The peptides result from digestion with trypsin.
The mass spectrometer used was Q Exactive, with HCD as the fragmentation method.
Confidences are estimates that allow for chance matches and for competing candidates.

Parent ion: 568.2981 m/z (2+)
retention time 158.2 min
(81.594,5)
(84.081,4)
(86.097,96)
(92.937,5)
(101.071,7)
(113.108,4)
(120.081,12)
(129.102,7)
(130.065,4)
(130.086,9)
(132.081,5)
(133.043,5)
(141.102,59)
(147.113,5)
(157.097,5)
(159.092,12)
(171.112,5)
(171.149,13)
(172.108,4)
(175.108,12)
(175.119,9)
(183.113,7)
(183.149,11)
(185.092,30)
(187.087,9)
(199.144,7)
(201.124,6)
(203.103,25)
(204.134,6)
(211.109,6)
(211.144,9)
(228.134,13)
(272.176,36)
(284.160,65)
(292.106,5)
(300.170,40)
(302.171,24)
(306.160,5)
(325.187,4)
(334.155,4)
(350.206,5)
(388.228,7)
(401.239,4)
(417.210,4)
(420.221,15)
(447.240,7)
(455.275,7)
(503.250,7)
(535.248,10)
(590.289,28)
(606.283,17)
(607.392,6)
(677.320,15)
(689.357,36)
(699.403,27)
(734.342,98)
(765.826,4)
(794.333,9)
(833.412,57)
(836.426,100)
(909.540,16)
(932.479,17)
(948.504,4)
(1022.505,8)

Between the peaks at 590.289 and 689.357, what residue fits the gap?
That is a gap of 99.068, so it matches valine (V) (residue mass 99.068).

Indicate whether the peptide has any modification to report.
Modifications to report: none.

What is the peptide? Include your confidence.
* IWFVSDNVR, 99%

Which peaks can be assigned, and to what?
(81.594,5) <n/a>
(84.081,4) <n/a>
(86.097,96) <immonium L/I>
(92.937,5) <n/a>
(101.071,7) <n/a>
(113.108,4) <n/a>
(120.081,12) <immonium F>
(129.102,7) <n/a>
(130.065,4) <n/a>
(130.086,9) <n/a>
(132.081,5) <n/a>
(133.043,5) <n/a>
(141.102,59) <n/a>
(147.113,5) <n/a>
(157.097,5) <n/a>
(159.092,12) <immonium W>
(171.112,5) <n/a>
(171.149,13) <n/a>
(172.108,4) <n/a>
(175.108,12) <n/a>
(175.119,9) <y1>
(183.113,7) <n/a>
(183.149,11) <n/a>
(185.092,30) <n/a>
(187.087,9) <n/a>
(199.144,7) <n/a>
(201.124,6) <n/a>
(203.103,25) <n/a>
(204.134,6) <n/a>
(211.109,6) <n/a>
(211.144,9) <n/a>
(228.134,13) <n/a>
(272.176,36) <a2>
(284.160,65) <n/a>
(292.106,5) <n/a>
(300.170,40) <b2>
(302.171,24) <n/a>
(306.160,5) <n/a>
(325.187,4) <n/a>
(334.155,4) <n/a>
(350.206,5) <n/a>
(388.228,7) <y3>
(401.239,4) <n/a>
(417.210,4) <n/a>
(420.221,15) <n/a>
(447.240,7) <b3>
(455.275,7) <n/a>
(503.250,7) <n/a>
(535.248,10) <n/a>
(590.289,28) <y5>
(606.283,17) <n/a>
(607.392,6) <n/a>
(677.320,15) <n/a>
(689.357,36) <y6>
(699.403,27) <n/a>
(734.342,98) <n/a>
(765.826,4) <n/a>
(794.333,9) <n/a>
(833.412,57) <n/a>
(836.426,100) <y7>
(909.540,16) <n/a>
(932.479,17) <n/a>
(948.504,4) <n/a>
(1022.505,8) <y8>

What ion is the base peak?
That peak, m/z 836.426, is y7: the last 7 residues (FVSDNVR), charge 1+.

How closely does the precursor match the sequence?
The theoretical value, m/z 568.2984, yields a relative error of -0.5 ppm.

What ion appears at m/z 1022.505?
The ion y8 accounts for m/z 1022.505: the last 8 residues (WFVSDNVR), charge 1+.

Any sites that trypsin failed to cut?
Count: 0.